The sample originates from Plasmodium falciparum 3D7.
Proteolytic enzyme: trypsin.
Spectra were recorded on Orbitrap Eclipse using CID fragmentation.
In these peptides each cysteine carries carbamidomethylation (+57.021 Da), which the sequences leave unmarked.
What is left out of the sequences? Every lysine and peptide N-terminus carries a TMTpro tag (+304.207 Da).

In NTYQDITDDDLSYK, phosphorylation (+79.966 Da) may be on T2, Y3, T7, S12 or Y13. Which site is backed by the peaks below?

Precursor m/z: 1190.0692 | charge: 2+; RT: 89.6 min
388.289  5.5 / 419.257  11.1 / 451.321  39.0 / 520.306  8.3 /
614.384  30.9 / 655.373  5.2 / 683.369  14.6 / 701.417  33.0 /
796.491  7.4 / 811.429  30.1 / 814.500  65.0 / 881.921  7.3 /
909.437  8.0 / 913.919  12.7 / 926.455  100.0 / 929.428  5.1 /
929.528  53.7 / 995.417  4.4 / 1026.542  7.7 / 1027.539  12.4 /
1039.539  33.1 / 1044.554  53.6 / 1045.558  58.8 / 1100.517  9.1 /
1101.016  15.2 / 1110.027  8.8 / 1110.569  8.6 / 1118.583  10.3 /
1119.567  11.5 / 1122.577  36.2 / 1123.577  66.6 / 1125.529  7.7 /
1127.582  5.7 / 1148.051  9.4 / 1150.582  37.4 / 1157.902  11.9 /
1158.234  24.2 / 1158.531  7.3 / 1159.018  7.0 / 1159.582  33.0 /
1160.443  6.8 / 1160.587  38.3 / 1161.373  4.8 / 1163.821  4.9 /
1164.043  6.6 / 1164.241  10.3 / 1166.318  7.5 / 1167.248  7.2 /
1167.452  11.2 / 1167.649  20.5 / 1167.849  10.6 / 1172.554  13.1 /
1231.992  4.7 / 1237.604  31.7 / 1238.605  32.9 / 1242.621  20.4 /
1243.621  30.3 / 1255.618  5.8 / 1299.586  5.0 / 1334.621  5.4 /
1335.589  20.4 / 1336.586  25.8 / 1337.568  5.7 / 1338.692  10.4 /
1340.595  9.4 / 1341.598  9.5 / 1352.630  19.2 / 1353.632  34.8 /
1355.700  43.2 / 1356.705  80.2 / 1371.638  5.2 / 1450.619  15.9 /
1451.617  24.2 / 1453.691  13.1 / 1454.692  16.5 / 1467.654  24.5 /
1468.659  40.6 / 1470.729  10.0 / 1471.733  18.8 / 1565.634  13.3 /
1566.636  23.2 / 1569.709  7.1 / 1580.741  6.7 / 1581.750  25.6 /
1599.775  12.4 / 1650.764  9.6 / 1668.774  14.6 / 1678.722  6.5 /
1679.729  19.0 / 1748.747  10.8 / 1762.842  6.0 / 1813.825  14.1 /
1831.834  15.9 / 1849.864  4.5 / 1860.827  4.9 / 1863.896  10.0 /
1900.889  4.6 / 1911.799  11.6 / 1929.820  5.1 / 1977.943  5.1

Take b4 at 811.429, b5 at 926.455 and b6 at 1039.539: this evidence fits T7 and not Y3. It is T7, and not T2, that fits b4 at 811.429, b5 at 926.455 and b6 at 1039.539. The evidence from y4 at 814.500, y5 at 929.528 and y6 at 1044.554 fits T7 and not S12. The modification sits at T7, so the peptide is NTYQDIT[Phospho]DDDLSYK.

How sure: 99%
Ion assignments: y1 = 451.321, y2 = 614.384, y3 = 701.417, y4 = 814.500, y5 = 929.528, y6 = 1044.554, y7 = 1159.582, y8 = 1340.595, y9 = 1453.691, b1 = 419.257, b2 = 520.306, b3 = 683.369, b4 = 811.429, b5 = 926.455, b6 = 1039.539, b8 = 1335.589, b9 = 1450.619, b10 = 1565.634, b11 = 1678.722, y4-H2O = 796.491, y6-H2O = 1026.542, y8-H3PO4 = 1242.621, y9-H3PO4 = 1355.700, y10-H3PO4 = 1470.729, y11-NH3 = 1679.729, b5-NH3 = 909.437, b7-H3PO4 = 1122.577, b8-H3PO4 = 1237.604, b9-H3PO4 = 1352.630, b10-H3PO4 = 1467.654, b11-H3PO4 = 1580.741, b13-NH3 = 1911.799, a3 = 655.373, y6+i = 1045.558, y7+i = 1160.587, b8-H3PO4+i = 1238.605, y8-H3PO4+i = 1243.621, b8+i = 1336.586, y8+i = 1341.598, b9+i = 1451.617, y9+i = 1454.692, b10-H3PO4+i = 1468.659, b10+i = 1566.636